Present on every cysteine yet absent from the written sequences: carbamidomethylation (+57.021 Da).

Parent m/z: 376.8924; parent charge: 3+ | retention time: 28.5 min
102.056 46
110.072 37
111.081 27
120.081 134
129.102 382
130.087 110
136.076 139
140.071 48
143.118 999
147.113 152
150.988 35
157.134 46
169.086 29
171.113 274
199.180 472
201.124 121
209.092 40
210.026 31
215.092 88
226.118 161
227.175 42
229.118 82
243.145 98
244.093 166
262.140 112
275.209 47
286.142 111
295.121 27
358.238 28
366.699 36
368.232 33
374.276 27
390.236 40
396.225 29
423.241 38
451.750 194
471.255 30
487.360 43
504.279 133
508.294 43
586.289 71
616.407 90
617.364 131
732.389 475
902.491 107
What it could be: {"IIAVDINKDK": "weak", "IIGIDLNKDK": "very weak"}
Neutral mass: 1127.655 Da
Explained peaks (first sequence):
102.056 46 unassigned
110.072 37 unassigned
111.081 27 unassigned
120.081 134 unassigned
129.102 382 y(1)-18
130.087 110 y(1)-17
136.076 139 unassigned
140.071 48 unassigned
143.118 999 unassigned
147.113 152 y(1)
150.988 35 unassigned
157.134 46 unassigned
169.086 29 unassigned
171.113 274 unassigned
199.180 472 a(2)
201.124 121 unassigned
209.092 40 unassigned
210.026 31 unassigned
215.092 88 unassigned
226.118 161 unassigned
227.175 42 b(2)
229.118 82 unassigned
243.145 98 unassigned
244.093 166 unassigned
262.140 112 y(2)
275.209 47 unassigned
286.142 111 int AVD
295.121 27 unassigned
358.238 28 unassigned
366.699 36 y(6)^2+
368.232 33 unassigned
374.276 27 unassigned
390.236 40 y(3)
396.225 29 unassigned
423.241 38 unassigned
451.750 194 y(8)^2+
471.255 30 int DINK
487.360 43 unassigned
504.279 133 y(4)
508.294 43 y(9)^2+
586.289 71 unassigned
616.407 90 unassigned
617.364 131 y(5)
732.389 475 y(6)
902.491 107 y(8)

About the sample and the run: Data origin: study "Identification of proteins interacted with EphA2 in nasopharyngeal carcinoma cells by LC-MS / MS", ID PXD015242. The sample originates from Homo sapiens. Experimental condition: strain: 5-8F nasopharyngeal carcinoma cell line; material: cell lysate; health: nasopharyngeal carcinoma; extract: anti-EphA2 co-immunoprecipitate, SDS-PAGE in-gel tryptic digest. The peptides result from digestion with trypsin. Acquisition details: instrument Q Exactive, fragmentation HCD.